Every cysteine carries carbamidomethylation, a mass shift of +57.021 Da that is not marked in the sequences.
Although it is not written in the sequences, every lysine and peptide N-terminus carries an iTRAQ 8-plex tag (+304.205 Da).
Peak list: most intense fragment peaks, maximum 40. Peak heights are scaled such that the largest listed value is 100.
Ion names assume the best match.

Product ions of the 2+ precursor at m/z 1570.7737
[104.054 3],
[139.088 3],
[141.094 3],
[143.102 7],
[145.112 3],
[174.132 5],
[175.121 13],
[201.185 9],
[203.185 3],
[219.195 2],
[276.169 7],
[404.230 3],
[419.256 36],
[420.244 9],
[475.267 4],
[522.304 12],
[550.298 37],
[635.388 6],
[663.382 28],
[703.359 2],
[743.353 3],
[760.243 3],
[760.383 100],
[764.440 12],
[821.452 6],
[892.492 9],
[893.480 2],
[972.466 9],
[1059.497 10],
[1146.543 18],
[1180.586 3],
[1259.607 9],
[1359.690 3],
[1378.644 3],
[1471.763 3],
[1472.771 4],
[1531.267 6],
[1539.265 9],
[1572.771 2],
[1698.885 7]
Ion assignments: immonium M = 104.054, y1 = 175.121, y2 = 276.169, y3 = 404.230, b1 = 419.256, y4 = 475.267, a2 = 522.304, b2 = 550.298, a3 = 635.388, b3 = 663.382, y6 = 703.359, y7-NH3 = 743.353, y7 = 760.383, b4 = 764.440, b5 = 821.452, b6 = 892.492, y9 = 972.466, y10 = 1059.497, y11 = 1146.543, b8 = 1180.586, y12 = 1259.607, b10-CH4SO = 1378.644, y14 = 1471.763, y14 iso1 = 1472.771, y17 = 1698.885
Top candidate: NMITGACQM[+15.9949]DGGILVISSPDGPMAQTR (fairly confident, 90%)
Molecular formula: C122[13C]7H218N37[15N]O44S4
Precursor mass error: +8.0 ppm
Bond coverage: 19 of 26
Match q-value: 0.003
Precursor neutral mass: 3139.533 Da
Order taken from the database: C7-Q8, M9-D10, G11-I13, L14-V15, P19-D20, P22-M23

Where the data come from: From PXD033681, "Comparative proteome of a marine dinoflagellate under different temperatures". Sample source (organism): Prorocentrum donghaiense. The enzyme used for digestion was trypsin. Setup: Q Exactive, HCD.